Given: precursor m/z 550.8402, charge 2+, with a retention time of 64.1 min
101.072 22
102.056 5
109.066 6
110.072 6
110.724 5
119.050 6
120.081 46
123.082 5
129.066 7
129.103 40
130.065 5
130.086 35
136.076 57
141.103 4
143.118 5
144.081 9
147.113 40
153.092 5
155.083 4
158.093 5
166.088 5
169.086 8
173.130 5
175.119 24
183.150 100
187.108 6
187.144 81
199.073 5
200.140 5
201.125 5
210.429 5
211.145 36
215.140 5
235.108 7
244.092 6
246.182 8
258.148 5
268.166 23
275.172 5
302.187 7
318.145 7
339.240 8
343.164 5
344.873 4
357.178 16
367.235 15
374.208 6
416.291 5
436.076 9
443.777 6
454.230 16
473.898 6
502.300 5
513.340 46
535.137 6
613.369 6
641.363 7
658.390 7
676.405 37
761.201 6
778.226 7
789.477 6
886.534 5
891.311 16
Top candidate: TIPIYPGIVK
Certainty: high, 99%
Alternatives: none
Mods: none; Monoisotopic mass: 1099.6641 Da; Error: +1.6 ppm; Intensity explained: 46%; Backbone bonds with an ion: 6 of 9; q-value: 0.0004; Neutral mass: 1099.666 Da; Residues the ladder does not order: T1-I2, P3-I4, G7-I8
Peaks accounted for:
187.14,a2
136.08,imm Y
513.34,y5
147.11,y1
129.10,y1-H2O
676.41,y6
130.09,y1-NH3
268.17,internal-PGI
367.24,internal-PGIV
246.18,y2
641.36,internal-PIYPGI
318.15,internal-YPG
443.78,y8++
374.21,internal-PIY
215.14,b2
886.53,y8
416.29,y4

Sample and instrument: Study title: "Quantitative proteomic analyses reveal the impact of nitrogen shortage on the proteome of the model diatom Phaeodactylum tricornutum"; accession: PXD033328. Source organism: Phaeodactylum tricornutum. The study provides a reference proteome of the model diatom Phaeodactylum tricornutum under nitrogen shortage. Cells were grown for 7 days in triplicate flasks in nitrogen-rich (10N10P) or nitrate-free (00N10P) artificial seawater medium, and proteomes were compared by label-free quantitative proteomics. Sample details: strain: Pt1 CCMP2561; material: cells; time: 7 days. The proteins underwent trypsin digestion. Instrument and fragmentation method: Q Exactive HF, HCD.